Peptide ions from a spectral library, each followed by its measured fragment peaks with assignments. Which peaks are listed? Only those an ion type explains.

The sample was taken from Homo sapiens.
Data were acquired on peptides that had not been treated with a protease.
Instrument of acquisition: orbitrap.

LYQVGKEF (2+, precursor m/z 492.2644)
• 870.428,7 y7
• 707.369,8 y6
• 690.348,33 y6-NH3
• 689.361,32 y6-H2O
• 579.310,22 y5
• 480.246,30 y4
• 423.224,7 y3
• 414.235,12 internal-VGKE
• 405.213,12 b3
• 315.166,9 internal-GKE
• 292.130,13 internal-YQ
• 285.191,6 internal-VGK
• 277.155,13 b2
• 277.119,11 y2-H2O
• 249.159,80 a2
• 228.134,3 internal-QV
• 200.139,8 internal-QV-CO
• 186.124,34 internal-GK
• 166.086,16 y1
• 157.097,28 internal-VG
• 136.076,92 imm. Y
• 129.102,48 internal-VG-CO
• 120.081,59 imm. F
• 101.071,26 imm. Q
• 86.097,100 imm. L/I
• 84.081,8 imm. K-NH3
• 72.081,5 imm. V
Certainty: 0.99

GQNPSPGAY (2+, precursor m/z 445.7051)
• 709.331,4 b8
• 692.302,5 b8-NH3
• 638.289,3 b7
• 621.262,6 b7-NH3
• 591.276,3 y6
• 494.226,6 y5
• 407.193,45 y4
• 397.183,3 b4
• 339.166,5 internal-PSPG
• 313.151,5 internal-SPGA
• 300.131,12 b3
• 299.136,4 internal-NPS
• 283.104,9 b3-NH3
• 253.118,12 y2
• 242.114,5 internal-SPG
• 226.119,22 internal-PGA
• 212.103,11 internal-NP
• 186.088,41 b2
• 185.092,5 internal-PS
• 182.082,100 y1
• 169.061,18 b2-NH3
• 155.082,14 internal-PG
• 136.076,71 imm. Y
• 129.066,6 internal-GA
• 101.071,3 imm. Q
• 87.056,6 imm. N
• 84.045,4 imm. Q-NH3
• 70.066,24 imm. P
Certainty: 0.99

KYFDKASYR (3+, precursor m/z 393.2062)
• 1177.606,8 prec
• 1049.513,3 y8
• 886.447,4 y7
• 739.378,8 y6
• 624.346,7 y5
• 554.260,1 b4
• 537.237,1 b4-NH3
• 496.251,22 y4
• 478.243,1 y4-H2O
• 425.215,22 y3
• 338.182,6 y2
• 275.139,2 b2-NH3
• 175.120,7 y1
• 136.076,56 imm. Y
• 120.081,27 imm. F
• 112.087,4 imm. R-NH3
• 101.108,2 a1
• 88.040,3 imm. D
• 84.081,100 imm. K-NH3
Certainty: 0.99

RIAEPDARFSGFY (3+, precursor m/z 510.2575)
• 1347.681,21 b12
• 1319.687,67 a12
• 1200.613,30 b11
• 1172.617,12 a11
• 892.461,7 b8-NH3
• 847.411,1 y7
• 753.389,3 b7
• 682.353,56 b6
• 665.326,5 b6-NH3
• 470.274,19 b4
• 455.249,3 b8++
• 453.246,2 b4-NH3
• 442.278,3 a4
• 341.229,4 b3
• 329.150,4 y2
• 213.087,1 internal-PD
• 182.082,86 y1
• 145.061,1 internal-SG
• 136.076,100 imm. Y
• 120.081,83 imm. F
Certainty: 0.99

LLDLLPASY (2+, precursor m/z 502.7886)
• 568.373,7 b5
• 550.283,3 y5
• 540.376,8 a5
• 455.286,30 b4
• 437.203,36 y4
• 427.290,9 a4
• 419.196,18 y4-H2O
• 342.203,84 b3
• 340.151,2 y3
• 322.139,3 y3-H2O
• 269.114,49 y2
• 256.129,18 internal-PAS
• 251.103,10 y2-H2O
• 238.119,7 internal-PAS-H2O
• 229.118,12 internal-LD
• 227.176,21 b2
• 201.122,3 internal-LD-CO
• 199.181,35 a2
• 182.082,85 y1
• 169.097,28 internal-PA
• 141.102,12 internal-PA-CO
• 136.076,62 imm. Y
• 86.097,100 imm. L/I
• 70.065,31 imm. P
Certainty: 0.99